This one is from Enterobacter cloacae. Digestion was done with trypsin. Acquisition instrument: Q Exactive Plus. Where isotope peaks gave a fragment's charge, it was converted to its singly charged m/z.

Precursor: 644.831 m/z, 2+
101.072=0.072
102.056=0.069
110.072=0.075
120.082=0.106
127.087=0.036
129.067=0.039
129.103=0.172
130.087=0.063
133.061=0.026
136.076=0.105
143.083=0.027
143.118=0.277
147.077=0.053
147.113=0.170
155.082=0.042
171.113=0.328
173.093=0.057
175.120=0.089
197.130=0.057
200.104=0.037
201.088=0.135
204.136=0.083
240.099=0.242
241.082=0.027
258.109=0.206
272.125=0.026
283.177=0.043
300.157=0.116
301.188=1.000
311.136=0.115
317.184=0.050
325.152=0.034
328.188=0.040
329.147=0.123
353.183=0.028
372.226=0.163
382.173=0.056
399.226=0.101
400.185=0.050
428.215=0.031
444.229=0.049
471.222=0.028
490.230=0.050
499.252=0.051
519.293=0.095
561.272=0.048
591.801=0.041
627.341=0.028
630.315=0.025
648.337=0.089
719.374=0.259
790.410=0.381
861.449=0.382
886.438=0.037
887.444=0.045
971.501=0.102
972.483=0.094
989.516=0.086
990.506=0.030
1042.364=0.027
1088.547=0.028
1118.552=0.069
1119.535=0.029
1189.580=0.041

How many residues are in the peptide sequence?
The peptide is 13 residues long.

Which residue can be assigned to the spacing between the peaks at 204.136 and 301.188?
Gap 97.052: proline (P), residue mass 97.053.

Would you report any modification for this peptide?
No, nothing to report.

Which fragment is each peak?
147.113 = y1 | 204.136 = y2 | 301.188 = y3 | 372.226 = y4 | 519.293 = y5 | 648.337 = y6 | 719.374 = y7 | 790.410 = y8 | 861.449 = y9 | 989.516 = y10 | 1118.552 = y11 | 1189.580 = y12 | 171.113 = b2 | 300.157 = b3 | 428.215 = b4 | 499.252 = b5 | 129.103 = y1-H2O | 130.087 = y1-NH3 | 283.177 = y3-H2O | 971.501 = y10-H2O | 972.483 = y10-NH3 | 143.118 = a2 | 127.087 = int. PG-CO | 143.083 = int. AA | 155.082 = int. PG | 173.093 = int. AE-CO | 200.104 = int. QA | 201.088 = int. AE | 240.099 = int. EQ-H2O | 258.109 = int. EQ | 272.125 = int. AAE | 311.136 = int. AEQ-H2O | 329.147 = int. AEQ | 400.185 = int. AEQA | 101.072 = imm(Q) | 102.056 = imm(E) | 120.082 = imm(F)

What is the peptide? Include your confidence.
VAEQAAAEFAPGK (high, 98%)

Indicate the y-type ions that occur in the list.
y1, y2, y3, y4, y5, y6, y7, y8, y9, y10, y11 and y12.